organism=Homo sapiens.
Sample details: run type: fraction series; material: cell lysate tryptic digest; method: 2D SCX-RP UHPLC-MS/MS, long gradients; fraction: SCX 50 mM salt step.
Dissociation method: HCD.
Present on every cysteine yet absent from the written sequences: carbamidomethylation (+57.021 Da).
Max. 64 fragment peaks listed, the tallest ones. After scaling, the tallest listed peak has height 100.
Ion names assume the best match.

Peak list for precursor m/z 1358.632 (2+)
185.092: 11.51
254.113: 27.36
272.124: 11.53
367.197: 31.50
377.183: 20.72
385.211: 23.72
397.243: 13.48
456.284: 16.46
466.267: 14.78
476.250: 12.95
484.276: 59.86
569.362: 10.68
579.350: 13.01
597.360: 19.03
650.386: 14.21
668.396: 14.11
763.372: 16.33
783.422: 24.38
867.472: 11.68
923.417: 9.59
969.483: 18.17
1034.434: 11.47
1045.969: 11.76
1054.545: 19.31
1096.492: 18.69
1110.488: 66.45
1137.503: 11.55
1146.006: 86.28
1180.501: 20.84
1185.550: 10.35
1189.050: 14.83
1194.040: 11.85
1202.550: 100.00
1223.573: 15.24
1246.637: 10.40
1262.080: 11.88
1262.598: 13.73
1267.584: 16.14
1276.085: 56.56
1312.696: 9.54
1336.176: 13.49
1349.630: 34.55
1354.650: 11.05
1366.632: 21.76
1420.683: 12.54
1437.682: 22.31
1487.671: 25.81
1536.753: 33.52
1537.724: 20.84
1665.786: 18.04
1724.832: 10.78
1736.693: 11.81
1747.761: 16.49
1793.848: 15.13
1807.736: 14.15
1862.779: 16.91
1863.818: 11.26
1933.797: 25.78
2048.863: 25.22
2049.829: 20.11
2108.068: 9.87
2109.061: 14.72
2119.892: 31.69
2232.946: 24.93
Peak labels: 763.37 is y6; 923.42 is y7 +C; 1180.50 is y9 +EQ; 1487.67 is y12 +HAV; 1747.76 is y14 +ME; 1862.78 is y15 +D; 1933.80 is y16 +A; 2048.86 is y17 +D; 2119.89 is y18 +A; 2232.95 is y19 +L; 185.09 is b2 +SP; 272.12 is b3 +S; 385.21 is b4 +I; 484.28 is b5 +V; 597.36 is b6 +L; 668.40 is b7 +A; 783.42 is b8 +D; 969.48 is b10 +AD; 1366.63 is b13 +MEH; 1437.68 is b14 +A; 1536.75 is b15 +V; 1665.79 is b16 +E; 1793.85 is b17 +Q; 1045.97 is b19 2+ +CH; 1110.49 is b20 2+ +E; 1146.01 is b21 2+ +A; 1202.55 is b22 2+ +L; 1276.09 is b23 2+ +F; 1034.43 is y8-NH3; 254.11 is b3-H2O; 367.20 is b4-H2O; 466.27 is b5-H2O; 579.35 is b6-H2O; 650.39 is b7-H2O; 1137.50 is b21-NH3 2+; 1194.04 is b22-NH3 2+; 1267.58 is b23-NH3 2+; 456.28 is a5; 569.36 is a6; 1349.63 is p-H2O 2+; 397.24 is int PSIV
Candidates, best first:
  SPSIVLADADMEHAVEQCHEALFF: firm
Elemental formula: C119H178N30O39S2
Calculated mass: 2715.2309 Da
Intensity explained: 77%
Bond coverage: 21 of 23
Protein match: Aldehyde dehydrogenase X, mitochondrial (ALDH1B1, P30837)
Position in protein: 290-313